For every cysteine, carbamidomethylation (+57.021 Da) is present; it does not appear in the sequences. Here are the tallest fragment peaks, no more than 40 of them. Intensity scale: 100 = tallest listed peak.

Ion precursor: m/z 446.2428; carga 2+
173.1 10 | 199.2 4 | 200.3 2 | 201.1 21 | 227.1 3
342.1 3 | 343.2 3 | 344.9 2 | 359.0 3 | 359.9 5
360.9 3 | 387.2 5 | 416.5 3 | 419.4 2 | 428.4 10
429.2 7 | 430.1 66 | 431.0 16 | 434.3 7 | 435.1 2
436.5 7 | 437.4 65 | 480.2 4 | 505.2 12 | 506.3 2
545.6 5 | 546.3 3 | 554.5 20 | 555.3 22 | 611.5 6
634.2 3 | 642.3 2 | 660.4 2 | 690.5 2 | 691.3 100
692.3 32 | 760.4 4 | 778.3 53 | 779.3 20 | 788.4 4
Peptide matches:
1. ISGEASSIK	0.99
Chemical formula: C37H66N10O15; Backbone bonds with an ion: 5 of 8; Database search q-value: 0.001; Protein: Uncharacterized protein (KP509_34G020000, A0A8T2QJD7); Species: Ceratopteris richardii; Order not fixed by the main ion series: S6-K9
Identified fragments:
173.1 a(2)
201.1 b(2)
387.2 b(4)
434.3 y(4)
435.1 y(4) isotope
437.4 parent-H2O^2
505.2 y(5)
506.3 y(5) isotope
634.2 y(6)
691.3 y(7)
692.3 y(7) isotope
760.4 y(8)-H2O
778.3 y(8)
779.3 y(8) isotope

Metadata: The sample was taken from Ceratopteris richardii. Sample conditions: run type: fraction series; material: frond extract; extract: native extract, size exclusion chromatography. Proteins were subjected to digestion with trypsin. MS/MS acquired on Orbitrap Fusion. Fragment masses are of low resolution, good to about 0.5 m/z.